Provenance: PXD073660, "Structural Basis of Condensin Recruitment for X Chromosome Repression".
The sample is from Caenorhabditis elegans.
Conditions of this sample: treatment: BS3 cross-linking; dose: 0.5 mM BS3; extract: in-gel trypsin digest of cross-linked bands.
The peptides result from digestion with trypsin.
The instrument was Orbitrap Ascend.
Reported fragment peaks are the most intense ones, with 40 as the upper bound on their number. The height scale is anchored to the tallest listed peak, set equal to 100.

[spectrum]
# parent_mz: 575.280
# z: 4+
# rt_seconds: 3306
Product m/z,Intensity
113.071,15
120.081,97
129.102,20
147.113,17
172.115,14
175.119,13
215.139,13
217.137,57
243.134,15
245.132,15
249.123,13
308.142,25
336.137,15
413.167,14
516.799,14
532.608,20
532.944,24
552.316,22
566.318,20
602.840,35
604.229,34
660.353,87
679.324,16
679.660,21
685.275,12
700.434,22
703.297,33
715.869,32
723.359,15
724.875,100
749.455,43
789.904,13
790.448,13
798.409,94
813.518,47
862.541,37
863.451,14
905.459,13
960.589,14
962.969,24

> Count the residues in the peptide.
19 residues.

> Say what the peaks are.
y1 +K 147.113; y6 790.448; y8^2+ +NK 516.799; y9^2+ +A 552.316; y10^2+ +T 602.840; y11^2+ +D 660.353; y12^2+ +E 724.875; y13^2+ +F 798.409; y13^3+ 532.608; y15^2+ +DV 905.459; y16^2+ +D 962.969; b2 +ML 245.132; b5 +EDD 604.229; b6 +V 703.297; y1-H2O 129.102; y12-H2O^2+ 715.869; a2 217.137; LE-CO internal 215.139; LE internal 243.134; Imm-F 120.081; y13^3+ iso1 532.944

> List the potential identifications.
MLEDDVFEDTANKIC[Carbamidomethyl]KLEK 99%

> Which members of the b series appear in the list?
b2, b5 and b6.

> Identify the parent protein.
Chromosome condensation protein dpy-27 (dpy-27, P48996), residues 1112 to 1130.

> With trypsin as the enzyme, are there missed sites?
Total missed: 2 (after K13 and K16).

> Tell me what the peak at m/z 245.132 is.
Ion: b2. m/z: 245.132. Corresponds to the first 2 residues (ML), charge 1+.